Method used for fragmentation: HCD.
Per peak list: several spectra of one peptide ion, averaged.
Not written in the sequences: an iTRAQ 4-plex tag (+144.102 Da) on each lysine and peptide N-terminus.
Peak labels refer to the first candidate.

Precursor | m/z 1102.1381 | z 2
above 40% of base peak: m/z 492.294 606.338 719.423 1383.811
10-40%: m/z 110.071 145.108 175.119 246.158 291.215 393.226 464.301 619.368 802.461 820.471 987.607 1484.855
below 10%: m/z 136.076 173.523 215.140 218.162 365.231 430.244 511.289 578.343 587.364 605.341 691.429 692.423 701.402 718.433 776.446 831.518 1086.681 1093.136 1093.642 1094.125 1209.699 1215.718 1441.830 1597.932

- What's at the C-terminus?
  Arginine (R).

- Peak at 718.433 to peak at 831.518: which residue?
  A gap of 113.085 fits leucine or isoleucine (L/I), residue mass 113.084.

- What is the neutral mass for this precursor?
  2202.262 Da, obtained as 2 × (m/z − 1.00728).

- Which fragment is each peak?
  - 145.108: intact tag
- 175.119: y1
- 215.140: internal IT
- 218.162: a1
- 246.158: b1
- 365.231: a2
- 393.226: b2
- 464.301: a3
- 492.294: b3
- 578.343: a4
- 606.338: b4
- 619.368: y4
- 691.429: a5
- 692.423: a5 isotope
- 718.433: y5
- 719.423: b5
- 802.461: b6-H2O
- 820.471: b6
- 831.518: y6
- 987.607: y8
- 1086.681: y9
- 1093.136: precursor-H2O 2+
- 1093.642: precursor-H2O 2+ isotope
- 1215.718: y10
- 1383.811: y12
- 1484.855: y13
- 1597.932: y14

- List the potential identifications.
  TFVNITPAEVGVLVGKDR
P(correct): 99%
Could also be: none in contention

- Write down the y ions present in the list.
  y1, y4, y5, y6, y8, y9, y10, y12, y13 and y14.

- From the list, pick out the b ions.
  b1, b2, b3, b4, b5 and b6.